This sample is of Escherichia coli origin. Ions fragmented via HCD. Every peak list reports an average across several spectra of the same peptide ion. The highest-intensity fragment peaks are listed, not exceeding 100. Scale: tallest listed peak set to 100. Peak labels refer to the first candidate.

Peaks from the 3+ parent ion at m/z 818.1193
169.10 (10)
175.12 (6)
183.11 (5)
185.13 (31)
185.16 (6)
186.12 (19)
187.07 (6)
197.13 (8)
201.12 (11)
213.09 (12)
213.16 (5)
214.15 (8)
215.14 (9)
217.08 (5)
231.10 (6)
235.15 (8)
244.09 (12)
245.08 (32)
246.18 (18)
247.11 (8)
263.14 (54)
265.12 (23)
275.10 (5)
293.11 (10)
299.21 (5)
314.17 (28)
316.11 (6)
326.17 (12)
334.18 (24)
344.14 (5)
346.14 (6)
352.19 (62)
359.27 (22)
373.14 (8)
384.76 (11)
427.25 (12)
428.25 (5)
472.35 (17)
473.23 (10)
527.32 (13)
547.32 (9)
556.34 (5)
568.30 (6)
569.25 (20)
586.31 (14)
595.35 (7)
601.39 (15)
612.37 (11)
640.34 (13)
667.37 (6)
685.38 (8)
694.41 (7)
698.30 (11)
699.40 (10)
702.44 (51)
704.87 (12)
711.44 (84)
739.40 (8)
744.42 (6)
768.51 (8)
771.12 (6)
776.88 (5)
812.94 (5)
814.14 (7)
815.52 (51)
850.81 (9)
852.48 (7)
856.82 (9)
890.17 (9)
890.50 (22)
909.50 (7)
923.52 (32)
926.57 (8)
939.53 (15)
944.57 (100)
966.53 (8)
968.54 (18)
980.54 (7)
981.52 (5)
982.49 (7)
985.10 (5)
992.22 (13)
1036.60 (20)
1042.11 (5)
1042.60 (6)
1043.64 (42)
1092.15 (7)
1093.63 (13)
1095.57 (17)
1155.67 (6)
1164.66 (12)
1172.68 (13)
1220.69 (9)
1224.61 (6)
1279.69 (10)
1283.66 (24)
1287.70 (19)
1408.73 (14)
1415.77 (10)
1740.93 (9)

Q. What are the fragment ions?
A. 246.18 y2+; 359.27 y3+; 472.35 y4+; 601.39 y5+; 702.44 y6+; 815.52 y7+; 944.57 y8+; 1043.64 y9+; 1172.68 y10+; 1287.70 y11+; 1415.77 y13+; 1740.93 y16+; 185.13 b2+; 314.17 b3+; 427.25 b4+; 595.35 b5-H2O+; 694.41 b6-H2O+; 982.49 b18-NH3++; 1095.57 b20-NH3++; 244.09 internal GAD; 316.11 internal ADE; 326.17 internal PDI; 344.14 internal DEV; 373.14 internal GADE; 473.23 internal EITE; 569.25 internal PDIGAD; 428.25 b4+ M+1

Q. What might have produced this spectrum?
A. AIEIK(+58.01)VPDIGADEVEITEILVK, probability 99%